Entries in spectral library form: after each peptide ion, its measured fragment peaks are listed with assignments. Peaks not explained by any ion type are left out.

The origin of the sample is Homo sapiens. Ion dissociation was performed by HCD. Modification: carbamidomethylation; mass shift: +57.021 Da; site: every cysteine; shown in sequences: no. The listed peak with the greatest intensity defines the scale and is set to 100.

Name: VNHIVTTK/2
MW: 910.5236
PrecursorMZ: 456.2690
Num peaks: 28
110.071 54 H immonium
129.102 83 y1-H2O
130.086 61 y1-NH3
147.112 100 y1
186.124 7 a2
197.092 13 b2-NH3
213.160 3 IV internal
214.117 12 b2
223.154 15 HI-CO internal
230.149 9 y2-H2O
248.160 26 y2
251.150 20 HI internal
252.109 21 NH internal
333.165 9 b3-H2O
334.148 19 b3-NH3
349.207 28 y3
349.712 41 y6²⁺
351.177 40 b3
365.192 12 NHI internal
398.222 11 y7-NH3²⁺
406.735 31 y7²⁺
447.234 10 b4-NH3
447.753 11 parent-NH3²⁺
448.276 34 y4
464.261 18 b4
561.359 27 y5
563.333 3 b5
698.421 19 y6
Est. probability: 99%

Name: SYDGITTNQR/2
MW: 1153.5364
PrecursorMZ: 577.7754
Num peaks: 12
175.119 11 y1
223.108 100 a2
251.104 4 b2
279.096 5 YD internal
303.177 3 y2
366.135 5 b3
417.223 5 y3
518.271 11 y4
619.317 41 y5
732.398 3 y6
789.419 29 y7
904.460 28 y8
Est. probability: 99%